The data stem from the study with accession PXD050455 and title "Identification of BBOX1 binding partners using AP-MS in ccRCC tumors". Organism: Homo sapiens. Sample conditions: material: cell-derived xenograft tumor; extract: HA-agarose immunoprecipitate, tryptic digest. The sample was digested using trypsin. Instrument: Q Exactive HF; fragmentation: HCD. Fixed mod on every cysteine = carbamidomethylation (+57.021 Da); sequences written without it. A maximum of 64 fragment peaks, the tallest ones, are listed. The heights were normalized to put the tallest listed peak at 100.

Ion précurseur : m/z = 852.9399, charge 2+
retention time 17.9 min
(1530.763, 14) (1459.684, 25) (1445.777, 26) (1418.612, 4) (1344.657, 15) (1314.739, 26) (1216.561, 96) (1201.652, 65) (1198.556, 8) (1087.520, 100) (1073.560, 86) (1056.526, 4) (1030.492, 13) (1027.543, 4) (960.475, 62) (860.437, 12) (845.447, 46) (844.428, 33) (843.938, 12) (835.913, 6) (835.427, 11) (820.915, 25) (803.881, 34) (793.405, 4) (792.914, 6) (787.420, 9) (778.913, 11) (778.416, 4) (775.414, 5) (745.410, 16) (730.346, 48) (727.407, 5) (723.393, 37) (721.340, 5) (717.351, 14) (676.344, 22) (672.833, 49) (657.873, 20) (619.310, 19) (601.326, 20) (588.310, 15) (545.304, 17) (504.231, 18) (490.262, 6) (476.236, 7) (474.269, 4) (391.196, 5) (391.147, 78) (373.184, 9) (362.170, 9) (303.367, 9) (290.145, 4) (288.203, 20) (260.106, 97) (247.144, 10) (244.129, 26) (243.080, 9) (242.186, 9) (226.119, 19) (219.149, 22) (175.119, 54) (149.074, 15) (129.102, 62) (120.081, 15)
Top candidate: MQMLKLDKENAIDR
Confidence: weak
Alternatives: MQMLKLDKENALDR, weak
Leucine and isoleucine cannot be told apart here.
Peak annotations (top candidate):
b2: 260.106
y9: 1073.560
b3: 391.147
y10: 1201.652
y8: 960.475
y1: 175.119
y7: 845.447
y12++: 723.393
parent-NH3++: 844.428
y11: 1314.739
y12: 1445.777
int. DK: 244.129
y10++: 601.326
y11++: 657.873
b4: 504.231
b6: 745.410
y5: 588.310
y6: 717.351
b13: 1530.763
parent-H2O++: 843.938
b7: 860.437
y13-NH3++: 778.913
b2-NH3: 243.080
int. LK: 242.186
y13++: 787.420
a4: 476.236
y13-H2O++: 778.416
y4: 474.269
y9-NH3: 1056.526
y2: 290.145